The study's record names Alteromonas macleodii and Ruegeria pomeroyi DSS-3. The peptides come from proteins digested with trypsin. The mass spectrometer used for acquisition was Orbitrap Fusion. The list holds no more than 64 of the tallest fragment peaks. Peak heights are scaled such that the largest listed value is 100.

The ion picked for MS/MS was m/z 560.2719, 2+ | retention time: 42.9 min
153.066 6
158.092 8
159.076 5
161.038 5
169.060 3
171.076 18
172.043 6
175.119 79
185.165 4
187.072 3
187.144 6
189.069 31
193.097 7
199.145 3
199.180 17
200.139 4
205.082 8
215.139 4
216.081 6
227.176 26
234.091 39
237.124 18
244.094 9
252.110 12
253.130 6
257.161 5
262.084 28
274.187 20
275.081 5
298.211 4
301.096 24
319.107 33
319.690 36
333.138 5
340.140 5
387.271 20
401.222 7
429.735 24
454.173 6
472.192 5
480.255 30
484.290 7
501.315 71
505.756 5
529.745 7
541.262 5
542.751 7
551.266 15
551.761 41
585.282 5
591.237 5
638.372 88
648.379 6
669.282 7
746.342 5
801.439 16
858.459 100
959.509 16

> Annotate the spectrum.
858.459 = y7, 638.372 = y5, 175.119 = y1, 501.315 = y4, 551.761 = parent-NH3 2+, 234.091 = a2, 319.690 = y5 2+, 319.107 = b3, 480.255 = y8 2+, 262.084 = b2, 301.096 = b3-H2O, 429.735 = y7 2+, 387.271 = y3, 274.187 = y2, 959.509 = y8, 801.439 = y6, 551.266 = parent-H2O 2+, 252.110 = HN internal, 158.092 = y1-NH3, 484.290 = y4-NH3, 401.222 = y6 2+, 159.076 = TG internal, 257.161 = y2-NH3, 472.192 = GYHN internal

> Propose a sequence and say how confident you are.
C[Carbamidomethyl]TGYHNIVR, probability 0.99

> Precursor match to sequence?
We calculate m/z 560.2718, so the error is +0.1 ppm.

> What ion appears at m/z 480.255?
For m/z 480.255, the assignment is y8 2+: the last 8 residues (TGYHNIVR), charge 2+.

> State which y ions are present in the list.
y1, y2, y3, y4, y5, y6, y7 and y8.